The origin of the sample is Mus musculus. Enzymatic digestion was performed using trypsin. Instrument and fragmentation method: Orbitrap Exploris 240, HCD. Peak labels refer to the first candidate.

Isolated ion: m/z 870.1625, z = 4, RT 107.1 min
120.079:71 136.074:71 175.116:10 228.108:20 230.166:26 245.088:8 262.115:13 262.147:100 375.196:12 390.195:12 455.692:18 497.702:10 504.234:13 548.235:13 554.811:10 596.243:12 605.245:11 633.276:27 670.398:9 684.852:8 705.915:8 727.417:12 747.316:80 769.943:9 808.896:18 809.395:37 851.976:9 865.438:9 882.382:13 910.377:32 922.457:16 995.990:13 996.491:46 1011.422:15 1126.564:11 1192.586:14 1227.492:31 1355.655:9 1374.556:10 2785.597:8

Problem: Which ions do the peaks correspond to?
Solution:
- immonium F, 120.079
- immonium Y, 136.074
- y1+, 175.116
- intact tag, 230.166
- internal FN, 262.115
- y2+, 262.147
- internal IFN, 375.196
- b1+, 390.195
- b2+, 504.234
- y8++, 554.811
- b3+, 633.276
- b4+, 747.316
- y12++, 808.896
- y13++, 865.438
- a5+, 882.382
- b5+, 910.377
- y14++, 922.457
- y15++, 995.990
- b6+, 1011.422
- b8+, 1227.492
- b9+, 1374.556

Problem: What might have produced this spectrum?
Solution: (+229.16)-C(+57.02)NENYTTDFIFNLYSEEGK(+229.16)GIFDSR - secure